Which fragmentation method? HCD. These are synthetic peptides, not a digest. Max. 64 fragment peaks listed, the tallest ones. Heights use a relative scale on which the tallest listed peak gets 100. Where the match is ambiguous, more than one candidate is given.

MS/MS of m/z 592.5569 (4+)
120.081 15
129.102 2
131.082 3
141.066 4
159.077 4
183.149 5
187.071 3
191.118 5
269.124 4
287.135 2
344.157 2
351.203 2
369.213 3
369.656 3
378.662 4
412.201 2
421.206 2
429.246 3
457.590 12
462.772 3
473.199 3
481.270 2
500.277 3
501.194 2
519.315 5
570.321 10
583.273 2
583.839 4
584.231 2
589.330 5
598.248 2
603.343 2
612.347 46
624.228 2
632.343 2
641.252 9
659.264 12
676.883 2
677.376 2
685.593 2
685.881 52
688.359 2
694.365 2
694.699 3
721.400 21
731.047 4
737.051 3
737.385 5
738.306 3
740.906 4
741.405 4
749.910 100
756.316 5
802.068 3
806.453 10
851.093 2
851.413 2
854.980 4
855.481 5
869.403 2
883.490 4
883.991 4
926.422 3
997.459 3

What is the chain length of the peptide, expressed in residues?
24 residues.

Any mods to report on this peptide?
Modifications to report: none.

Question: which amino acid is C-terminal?
Lysine, written K.

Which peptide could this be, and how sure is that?
GTQGEEGPIGAFGELGPRGKPGQK
Certainty: near certain

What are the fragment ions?
749.910 is y15²⁺, 685.881 is y13²⁺, 612.347 is y12²⁺, 721.400 is y14²⁺, 120.081 is imm F, 659.264 is b7, 457.590 is y13³⁺, 570.321 is y17³⁺, 806.453 is y16²⁺, 641.252 is b7-H2O, 756.316 is b8, 589.330 is y18³⁺, 519.315 is y10²⁺, 855.481 is y17²⁺ 13C, 737.385 is y22³⁺ 13C, 159.077 is b2, 141.066 is b2-H2O, 269.124 is b3-H2O, 883.991 is y18²⁺ 13C, 854.980 is y17²⁺, 741.405 is y15-H2O²⁺ 13C, 740.906 is y15-H2O²⁺, 583.839 is y11²⁺, 883.490 is y18²⁺, 429.246 is y4, 500.277 is y15³⁺, 131.082 is a2, 694.699 is y21³⁺ 13C, 473.199 is b5, 926.422 is b10, 187.071 is GE internal, 997.459 is b11, 738.306 is b8-H2O, 462.772 is y9²⁺, 737.051 is y22³⁺, 869.403 is b9, 129.102 is y1-H2O, 694.365 is y21³⁺, 584.231 is b6-H2O, 481.270 is y14³⁺, 632.343 is y19³⁺, 287.135 is b3, 344.157 is b4, 603.343 is y12-H2O²⁺